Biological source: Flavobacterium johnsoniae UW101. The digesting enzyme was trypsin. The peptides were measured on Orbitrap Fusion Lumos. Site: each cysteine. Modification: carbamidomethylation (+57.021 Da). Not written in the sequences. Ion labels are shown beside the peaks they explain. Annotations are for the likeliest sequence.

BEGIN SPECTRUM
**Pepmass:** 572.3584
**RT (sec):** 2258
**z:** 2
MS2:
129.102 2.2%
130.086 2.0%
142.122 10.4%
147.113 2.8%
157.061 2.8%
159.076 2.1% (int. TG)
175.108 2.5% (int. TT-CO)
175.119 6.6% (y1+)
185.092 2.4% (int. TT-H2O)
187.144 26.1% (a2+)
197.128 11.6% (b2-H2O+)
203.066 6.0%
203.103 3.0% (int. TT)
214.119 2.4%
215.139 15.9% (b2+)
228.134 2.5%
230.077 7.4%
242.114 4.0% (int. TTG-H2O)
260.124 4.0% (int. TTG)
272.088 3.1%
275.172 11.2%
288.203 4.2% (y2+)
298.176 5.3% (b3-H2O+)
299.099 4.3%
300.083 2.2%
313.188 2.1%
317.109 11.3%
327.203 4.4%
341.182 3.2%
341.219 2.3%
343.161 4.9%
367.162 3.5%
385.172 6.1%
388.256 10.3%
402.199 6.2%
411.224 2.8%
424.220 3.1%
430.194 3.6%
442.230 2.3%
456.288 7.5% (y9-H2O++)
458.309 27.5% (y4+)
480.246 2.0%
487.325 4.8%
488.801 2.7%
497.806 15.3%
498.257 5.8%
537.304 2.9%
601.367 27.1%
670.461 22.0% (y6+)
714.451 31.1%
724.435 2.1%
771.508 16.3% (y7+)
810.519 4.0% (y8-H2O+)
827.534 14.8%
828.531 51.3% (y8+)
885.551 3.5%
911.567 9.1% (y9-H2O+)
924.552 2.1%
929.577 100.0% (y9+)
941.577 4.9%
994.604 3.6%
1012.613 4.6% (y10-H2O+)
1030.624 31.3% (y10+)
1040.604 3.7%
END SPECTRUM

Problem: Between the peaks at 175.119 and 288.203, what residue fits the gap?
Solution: The step is 113.084; leucine or isoleucine (L/I) has residue mass 113.084 and matches it.

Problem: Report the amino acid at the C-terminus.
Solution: Arginine (R).

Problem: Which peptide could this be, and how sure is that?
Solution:
  ITTGTVLGIIR, probability 99%
Likely also present: SDNLINVLGAK/2 at m/z 572.32, with 147.11 -> y1+ | 203.07 -> b2+ | 275.17 -> y3+ | 317.11 -> b3+ | 388.26 -> y4+ | 430.19 -> b4+ | 487.33 -> y5+ | 601.37 -> y6+ | 714.45 -> y7+ | 827.53 -> y8+ | 941.58 -> y9+